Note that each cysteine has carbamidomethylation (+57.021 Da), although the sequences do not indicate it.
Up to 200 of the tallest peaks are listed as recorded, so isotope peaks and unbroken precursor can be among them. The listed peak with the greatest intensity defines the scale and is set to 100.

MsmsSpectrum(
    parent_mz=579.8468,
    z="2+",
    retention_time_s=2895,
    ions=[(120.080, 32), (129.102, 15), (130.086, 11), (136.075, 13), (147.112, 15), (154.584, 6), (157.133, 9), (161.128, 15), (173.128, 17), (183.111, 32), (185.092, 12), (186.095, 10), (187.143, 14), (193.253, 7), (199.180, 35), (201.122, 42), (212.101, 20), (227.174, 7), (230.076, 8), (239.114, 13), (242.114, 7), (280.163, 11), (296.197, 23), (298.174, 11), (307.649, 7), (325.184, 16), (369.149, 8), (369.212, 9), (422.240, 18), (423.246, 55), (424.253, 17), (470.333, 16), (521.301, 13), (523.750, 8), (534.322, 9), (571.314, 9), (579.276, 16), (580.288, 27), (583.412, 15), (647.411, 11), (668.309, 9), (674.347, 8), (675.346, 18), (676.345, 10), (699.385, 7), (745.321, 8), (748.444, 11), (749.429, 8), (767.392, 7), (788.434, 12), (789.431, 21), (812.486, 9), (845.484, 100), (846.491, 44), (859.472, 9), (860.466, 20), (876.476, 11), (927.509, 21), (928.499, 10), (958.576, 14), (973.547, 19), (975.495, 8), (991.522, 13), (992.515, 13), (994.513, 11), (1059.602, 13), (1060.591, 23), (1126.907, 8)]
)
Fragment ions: y1 +K at 147.112; y3 +FQ at 422.240; y4 +V at 521.301; y6 +NI at 748.444; y7 +P at 845.484; y7++ at 423.246; y8 +I at 958.576; y9 +T at 1059.602; b2 +VT at 201.122; y1-H2O at 129.102; y1-NH3 at 130.086; b2-H2O at 183.111; b3-H2O at 296.197; a2 at 173.128; int. PN at 212.101; int. IPN at 325.184; int. PNIV at 424.253; immonium F at 120.080; y7 isotope at 846.491
Shortlist: {"VTIPNIVFQK": "99%"}
Modifications: none | Chemical formula: C55H91N13O14 | Theoretical neutral mass: 1157.6808 Da | Mass error: -1.6 ppm | Explained intensity: 46% | Cleavages seen: 7 of 9 | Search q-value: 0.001 | From protein: Sensory neuron membrane protein 2 (scav-3, Q9XTT3) | Residues: 147-156 | Taxon: Caenorhabditis elegans

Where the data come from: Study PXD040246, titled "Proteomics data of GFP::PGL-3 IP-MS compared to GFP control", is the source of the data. The sample comes from Caenorhabditis elegans. Experimental condition: material: embryos; treatment: heat stress (26 °C); extract: GFP-Trap immunoprecipitation. The digest was prepared with trypsin. MS2 spectra: HCD, acquired on Orbitrap Exploris 480.